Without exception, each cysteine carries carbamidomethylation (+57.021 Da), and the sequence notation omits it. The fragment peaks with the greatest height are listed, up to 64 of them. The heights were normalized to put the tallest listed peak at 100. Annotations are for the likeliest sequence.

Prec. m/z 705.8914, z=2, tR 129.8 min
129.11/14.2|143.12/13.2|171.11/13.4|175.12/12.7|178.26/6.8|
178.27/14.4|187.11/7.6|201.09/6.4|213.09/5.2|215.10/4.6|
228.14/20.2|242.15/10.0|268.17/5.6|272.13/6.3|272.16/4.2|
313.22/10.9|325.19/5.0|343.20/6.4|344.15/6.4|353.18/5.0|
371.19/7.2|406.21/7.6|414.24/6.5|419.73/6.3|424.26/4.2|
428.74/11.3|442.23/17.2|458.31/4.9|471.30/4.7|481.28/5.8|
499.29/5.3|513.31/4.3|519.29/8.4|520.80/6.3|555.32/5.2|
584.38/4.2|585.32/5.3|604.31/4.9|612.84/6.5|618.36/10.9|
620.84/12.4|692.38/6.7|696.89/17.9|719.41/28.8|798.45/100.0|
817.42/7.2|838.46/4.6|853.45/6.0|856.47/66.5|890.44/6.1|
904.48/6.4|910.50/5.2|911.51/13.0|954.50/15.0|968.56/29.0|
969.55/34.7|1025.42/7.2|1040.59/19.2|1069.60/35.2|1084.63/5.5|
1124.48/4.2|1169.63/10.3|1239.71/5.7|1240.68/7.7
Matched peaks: 175.12: y1 +R, 406.21: y4 +SGS, 519.29: y5 +L, 618.36: y6 +V, 719.41: y7 +T, 856.47: y8 +H, 428.74: y8^2+, 969.55: y9 +I, 1040.59: y10 +A, 520.80: y10^2+, 1169.63: y11 +E, 585.32: y11^2+, 1240.68: y12 +A, 620.84: y12^2+, 171.11: b2 +GL, 242.15: b3 +A, 371.19: b4 +E, 442.23: b5 +A, 555.32: b6 +I, 692.38: b7 +H, 838.46: y8-H2O, 419.73: y8-H2O^2+, 353.18: b4-H2O, 143.12: a2, 343.20: a4, 414.24: a5, 696.89: precursor-H2O^2+, 201.09: AE internal, 272.13: AEA internal
Leading candidate: GLAEAIHTVLSGSR [99%]
Chemical formula: C60H103N19O20; Theoretical neutral mass: 1409.7627 Da; Precursor mass error: +3.9 ppm; Matched intensity: 49%; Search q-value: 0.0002; Protein's organism: Rhizobium etli
Probably mixed in: VAGLTGIPQDIVAR [z=2] - 228.14: b3, 458.31: y4, 499.29: b6, 798.45: y7, 968.56: y9, 1069.60: y10, 1239.71: y12

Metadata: The sample analysed here came from Rhizobium etli CFN 42. Sample details: strain: CFN42; material: bacteroids from root nodules; setting: symbiosis with Phaseolus vulgaris; time: 18 days post-inoculation. The digesting enzyme was trypsin. Data were collected with HCD fragmentation on LTQ.